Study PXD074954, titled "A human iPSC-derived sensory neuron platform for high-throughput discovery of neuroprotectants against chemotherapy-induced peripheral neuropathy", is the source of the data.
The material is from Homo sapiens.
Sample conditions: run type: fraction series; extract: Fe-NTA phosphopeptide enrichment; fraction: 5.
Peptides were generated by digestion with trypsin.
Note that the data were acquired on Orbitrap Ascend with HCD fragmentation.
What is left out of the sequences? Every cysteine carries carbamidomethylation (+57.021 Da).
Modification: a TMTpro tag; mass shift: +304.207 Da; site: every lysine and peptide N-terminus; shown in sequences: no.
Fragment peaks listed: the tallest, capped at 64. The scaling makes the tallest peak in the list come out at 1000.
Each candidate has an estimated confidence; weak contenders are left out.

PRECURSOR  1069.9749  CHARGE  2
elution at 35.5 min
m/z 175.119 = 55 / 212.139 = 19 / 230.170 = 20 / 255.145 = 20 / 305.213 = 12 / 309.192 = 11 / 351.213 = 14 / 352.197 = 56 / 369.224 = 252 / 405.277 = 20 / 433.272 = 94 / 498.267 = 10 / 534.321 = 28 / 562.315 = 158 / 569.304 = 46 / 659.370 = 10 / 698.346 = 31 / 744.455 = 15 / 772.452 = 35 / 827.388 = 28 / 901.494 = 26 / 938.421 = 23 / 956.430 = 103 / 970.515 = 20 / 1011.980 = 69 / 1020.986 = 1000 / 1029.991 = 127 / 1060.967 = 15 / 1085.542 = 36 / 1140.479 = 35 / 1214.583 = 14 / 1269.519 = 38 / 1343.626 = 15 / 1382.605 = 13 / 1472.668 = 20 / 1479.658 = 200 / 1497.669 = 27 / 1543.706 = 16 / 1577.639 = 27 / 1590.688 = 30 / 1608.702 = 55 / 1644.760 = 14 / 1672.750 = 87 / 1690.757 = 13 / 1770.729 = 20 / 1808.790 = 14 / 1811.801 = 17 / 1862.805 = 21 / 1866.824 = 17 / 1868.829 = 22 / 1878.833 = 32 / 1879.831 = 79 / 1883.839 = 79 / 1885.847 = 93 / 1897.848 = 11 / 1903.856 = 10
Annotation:
175.119 y1
369.224 y3
498.267 y4
569.304 y5
698.346 y6
827.388 y7
956.430 y8
1577.639 y13
433.272 b1
562.315 b2
659.370 b3
772.452 b4
901.494 b5
1770.729 b12
255.145 y2-NH3
351.213 y3-H2O
352.197 y3-NH3
938.421 y8-H2O
1140.479 y10-H3PO4
1269.519 y11-H3PO4
1382.605 y12-H3PO4
1479.658 y13-H3PO4
1608.702 y14-H3PO4
970.515 b6-H3PO4
1085.542 b7-H3PO4
1214.583 b8-H3PO4
1343.626 b9-H3PO4
1472.668 b10-H3PO4
1543.706 b11-H3PO4
1672.750 b12-H3PO4
405.277 a1
534.321 a2
744.455 a4
1020.986 precursor-H3PO4++
1060.967 precursor-H2O++
305.213 cleaved tag
Rank 1: QEPIES[Phospho]DEEEAEPPR (confidence 99%)
PTMs: phosphorylation on S6
Elemental formula: C80[13C]7H137N20[15N]2O38P
Precursor mass error: -1.2 ppm
Explained intensity: 78%
Species: Homo sapiens
Neutral mass: 2137.935 Da
Residues the ladder does not order: S6-D7